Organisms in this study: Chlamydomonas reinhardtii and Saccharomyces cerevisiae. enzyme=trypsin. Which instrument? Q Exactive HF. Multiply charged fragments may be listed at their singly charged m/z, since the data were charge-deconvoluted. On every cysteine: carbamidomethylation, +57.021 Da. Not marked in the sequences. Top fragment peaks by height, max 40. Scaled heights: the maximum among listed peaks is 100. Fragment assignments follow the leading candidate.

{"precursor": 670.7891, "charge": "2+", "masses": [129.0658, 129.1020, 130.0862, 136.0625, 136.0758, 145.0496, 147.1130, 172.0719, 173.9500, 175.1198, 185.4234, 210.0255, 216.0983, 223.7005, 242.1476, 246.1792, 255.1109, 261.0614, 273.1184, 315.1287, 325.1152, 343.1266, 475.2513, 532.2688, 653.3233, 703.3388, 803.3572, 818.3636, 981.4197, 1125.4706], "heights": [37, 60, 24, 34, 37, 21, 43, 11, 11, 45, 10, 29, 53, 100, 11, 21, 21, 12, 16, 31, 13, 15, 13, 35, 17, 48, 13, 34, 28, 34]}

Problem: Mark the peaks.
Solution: 129.10 (y1-18) | 130.09 (y1-17) | 136.08 (Imm-Y) | 147.11 (y1) | 172.07 (internal-NG) | 216.10 (b2) | 246.18 (y2) | 255.11 (b3-18) | 273.12 (b3) | 343.13 (b4-17) | 475.25 (y4) | 532.27 (y5) | 703.34 (y7) | 818.36 (y8) | 981.42 (y9) | 1125.47 (y11)

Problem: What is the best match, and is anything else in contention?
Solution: TNGSYDGNGNDVK
Match probability: 99%
Alternatives: none

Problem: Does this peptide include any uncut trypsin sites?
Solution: No, none.